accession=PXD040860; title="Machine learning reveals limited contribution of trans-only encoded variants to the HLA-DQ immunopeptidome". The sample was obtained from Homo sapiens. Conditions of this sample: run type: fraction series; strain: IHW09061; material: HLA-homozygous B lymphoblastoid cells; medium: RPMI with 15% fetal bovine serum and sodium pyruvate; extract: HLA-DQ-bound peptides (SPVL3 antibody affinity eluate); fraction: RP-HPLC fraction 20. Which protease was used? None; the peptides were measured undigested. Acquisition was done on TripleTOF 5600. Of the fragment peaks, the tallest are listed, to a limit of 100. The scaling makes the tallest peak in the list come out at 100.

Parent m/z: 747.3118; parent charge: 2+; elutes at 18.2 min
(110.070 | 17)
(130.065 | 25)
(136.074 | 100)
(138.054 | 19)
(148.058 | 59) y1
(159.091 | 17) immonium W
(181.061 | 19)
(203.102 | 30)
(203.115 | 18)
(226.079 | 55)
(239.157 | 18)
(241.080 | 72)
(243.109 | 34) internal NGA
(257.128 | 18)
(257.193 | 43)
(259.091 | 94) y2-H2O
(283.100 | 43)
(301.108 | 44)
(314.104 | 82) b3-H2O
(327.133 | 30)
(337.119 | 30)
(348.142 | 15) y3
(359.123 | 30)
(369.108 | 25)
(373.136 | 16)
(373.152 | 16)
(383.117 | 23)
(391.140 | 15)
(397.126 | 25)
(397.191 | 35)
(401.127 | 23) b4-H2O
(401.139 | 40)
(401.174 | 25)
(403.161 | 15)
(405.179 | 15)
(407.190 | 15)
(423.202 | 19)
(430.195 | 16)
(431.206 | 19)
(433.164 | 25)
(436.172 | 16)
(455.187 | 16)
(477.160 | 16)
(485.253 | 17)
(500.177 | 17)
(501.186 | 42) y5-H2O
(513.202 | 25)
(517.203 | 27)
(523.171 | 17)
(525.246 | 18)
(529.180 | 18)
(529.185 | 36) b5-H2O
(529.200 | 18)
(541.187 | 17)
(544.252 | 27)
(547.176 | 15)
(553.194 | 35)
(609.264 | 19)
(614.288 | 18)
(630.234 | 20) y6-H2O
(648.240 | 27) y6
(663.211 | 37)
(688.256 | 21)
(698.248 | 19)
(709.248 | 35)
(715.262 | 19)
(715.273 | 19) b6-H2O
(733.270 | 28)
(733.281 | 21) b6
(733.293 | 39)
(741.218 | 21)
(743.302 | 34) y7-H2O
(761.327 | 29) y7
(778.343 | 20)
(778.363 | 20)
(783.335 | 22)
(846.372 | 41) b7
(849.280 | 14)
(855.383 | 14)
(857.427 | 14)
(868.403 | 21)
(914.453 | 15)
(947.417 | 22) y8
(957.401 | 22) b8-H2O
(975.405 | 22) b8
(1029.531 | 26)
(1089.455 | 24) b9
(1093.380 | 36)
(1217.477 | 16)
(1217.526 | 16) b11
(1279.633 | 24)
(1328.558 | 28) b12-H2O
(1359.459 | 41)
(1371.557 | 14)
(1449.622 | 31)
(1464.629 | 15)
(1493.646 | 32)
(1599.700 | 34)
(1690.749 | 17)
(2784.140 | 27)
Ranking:
1) DSESQWLENGAEE | very strong
Modified residues: none | Molecular formula: C61H88N16O28 | Precursor mass error: +9.1 ppm | Intensity explained: 27% | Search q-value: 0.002 | Protein: Palmitoyltransferase ZDHHC20 (ZDHHC20, Q5W0Z9)